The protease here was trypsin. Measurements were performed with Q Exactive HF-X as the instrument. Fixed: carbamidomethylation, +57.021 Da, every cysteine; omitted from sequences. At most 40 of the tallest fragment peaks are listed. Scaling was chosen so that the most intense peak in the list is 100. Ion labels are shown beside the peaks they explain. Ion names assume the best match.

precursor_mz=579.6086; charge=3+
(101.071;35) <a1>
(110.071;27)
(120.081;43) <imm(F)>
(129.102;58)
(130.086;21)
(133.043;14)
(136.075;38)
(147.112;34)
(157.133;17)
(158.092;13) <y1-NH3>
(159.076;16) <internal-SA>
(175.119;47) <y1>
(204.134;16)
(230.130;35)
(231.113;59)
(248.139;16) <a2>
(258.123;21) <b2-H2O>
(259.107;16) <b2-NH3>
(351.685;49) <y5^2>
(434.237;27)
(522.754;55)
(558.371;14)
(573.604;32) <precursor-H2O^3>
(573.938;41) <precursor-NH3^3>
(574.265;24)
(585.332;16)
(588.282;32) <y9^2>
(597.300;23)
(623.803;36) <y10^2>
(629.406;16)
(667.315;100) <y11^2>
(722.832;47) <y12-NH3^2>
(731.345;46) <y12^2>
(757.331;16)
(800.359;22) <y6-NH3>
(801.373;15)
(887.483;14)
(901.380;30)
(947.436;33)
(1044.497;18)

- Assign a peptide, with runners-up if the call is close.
  - QFQSAMNIDQENRR - almost certain

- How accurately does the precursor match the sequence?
  Computed m/z 579.6093, giving -1.2 ppm error.

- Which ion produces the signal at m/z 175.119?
  m/z: 175.119 | Ion: y1 | Description: the last residue (R), charge 1+